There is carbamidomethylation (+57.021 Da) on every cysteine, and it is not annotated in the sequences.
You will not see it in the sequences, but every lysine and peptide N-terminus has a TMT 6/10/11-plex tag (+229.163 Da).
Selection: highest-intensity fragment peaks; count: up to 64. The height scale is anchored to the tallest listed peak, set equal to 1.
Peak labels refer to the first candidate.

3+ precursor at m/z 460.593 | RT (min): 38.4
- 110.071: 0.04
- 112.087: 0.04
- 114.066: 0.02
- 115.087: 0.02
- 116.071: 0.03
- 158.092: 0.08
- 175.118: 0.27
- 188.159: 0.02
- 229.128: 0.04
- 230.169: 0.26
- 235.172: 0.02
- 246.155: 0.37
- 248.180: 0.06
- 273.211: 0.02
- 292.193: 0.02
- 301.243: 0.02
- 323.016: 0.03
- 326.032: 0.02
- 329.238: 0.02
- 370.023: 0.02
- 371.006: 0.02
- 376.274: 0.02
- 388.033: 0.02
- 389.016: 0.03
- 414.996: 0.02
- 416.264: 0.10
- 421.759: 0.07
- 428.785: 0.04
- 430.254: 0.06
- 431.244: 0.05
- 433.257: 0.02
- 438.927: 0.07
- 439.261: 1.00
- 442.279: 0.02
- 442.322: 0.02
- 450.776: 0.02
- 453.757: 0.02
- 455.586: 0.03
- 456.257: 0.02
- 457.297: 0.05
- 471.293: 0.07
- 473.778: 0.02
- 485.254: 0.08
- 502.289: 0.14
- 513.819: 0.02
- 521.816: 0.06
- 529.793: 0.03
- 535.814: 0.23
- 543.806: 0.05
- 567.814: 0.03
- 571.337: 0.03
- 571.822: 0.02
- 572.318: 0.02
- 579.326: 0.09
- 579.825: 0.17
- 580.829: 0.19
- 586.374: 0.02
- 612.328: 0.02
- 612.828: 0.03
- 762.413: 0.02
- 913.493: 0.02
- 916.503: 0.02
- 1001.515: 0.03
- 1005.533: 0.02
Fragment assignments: [(175.118, "y1"), (246.155, "y2"), (416.264, "y5++"), (473.778, "y6++"), (502.289, "y7++"), (453.757, "b4++"), (567.814, "b6++"), (158.092, "y1-NH3"), (229.128, "y2-NH3"), (456.257, "y4-H2O"), (485.254, "b3-CH4SO"), (439.261, "p-CH4SO+++"), (586.374, "internal-KVE"), (112.087, "Imm-R-NH3"), (230.169, "whole tag")]
Putative peptide: M[Oxidation]GDKVEAR [secure]
Mods: oxidation on M1
Molecular formula: C52[13C]8H104N14[15N]2O18S
Intensity explained: 55%
Bonds covered: 6 of 7
Neutral mass: 1378.757 Da

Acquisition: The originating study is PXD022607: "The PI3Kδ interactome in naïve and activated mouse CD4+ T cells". The specimen is from Mus musculus. Recorded for this sample: material: CD4+ T cell blasts; extract: streptavidin affinity purification; mixed: p110δ-AviTag vs control pull-down, unstimulated vs TCR-stimulated. The enzyme used for digestion was trypsin. Run on Q Exactive Plus, fragmented with HCD.